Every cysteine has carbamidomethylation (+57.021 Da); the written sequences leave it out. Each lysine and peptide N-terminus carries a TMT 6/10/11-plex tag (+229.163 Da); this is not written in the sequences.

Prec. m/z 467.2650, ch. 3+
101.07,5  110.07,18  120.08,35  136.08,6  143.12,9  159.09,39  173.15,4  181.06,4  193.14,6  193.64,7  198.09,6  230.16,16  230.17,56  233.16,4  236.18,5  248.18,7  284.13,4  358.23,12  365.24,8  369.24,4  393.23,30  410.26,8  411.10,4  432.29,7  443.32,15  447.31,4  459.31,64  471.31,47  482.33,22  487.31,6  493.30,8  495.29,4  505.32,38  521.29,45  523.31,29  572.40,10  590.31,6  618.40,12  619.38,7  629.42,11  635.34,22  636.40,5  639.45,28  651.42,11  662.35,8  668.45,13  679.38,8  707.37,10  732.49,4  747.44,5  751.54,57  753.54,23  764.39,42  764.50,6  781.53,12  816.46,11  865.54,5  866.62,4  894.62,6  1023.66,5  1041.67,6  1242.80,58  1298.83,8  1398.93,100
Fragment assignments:
101.07  Imm-Q
136.08  Imm-Y
159.09  Imm-W
230.17  intact tag
365.24  a1
393.23  b1
459.31  y2-CH4SO
493.30  a2
521.29  b2
523.31  y2
572.40  y3-CH4SO
629.42  y4-CH4SO
679.38  a3
707.37  b3
764.39  b4
Call: YQWGIM(+15.99)K
Conf.: 0.99
Alternatives: n/a
Monoisotopic mass: 1398.7735 Da
Intensity explained: 34%
Cleavages seen: 5 of 6
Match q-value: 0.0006
Protein match: Leucine--tRNA ligase, cytoplasmic (LARS1, Q9P2J5)
Protein's organism: Homo sapiens
Precursor neutral mass: 1398.773 Da
Order not fixed by the main ion series: M6-K7

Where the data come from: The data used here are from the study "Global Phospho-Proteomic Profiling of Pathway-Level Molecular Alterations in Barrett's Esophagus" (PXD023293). Material from Homo sapiens was analysed. Sample details: material: esophageal biopsy; multiplexed: Barrett's esophagus, paired adjacent normal and non-Barrett's control biopsies. Enzyme used for proteolysis: trypsin. Source instrument: Q Exactive HF-X. Peaks come from MaxQuant's processed lists, in which most multiply charged fragments are given as 1+.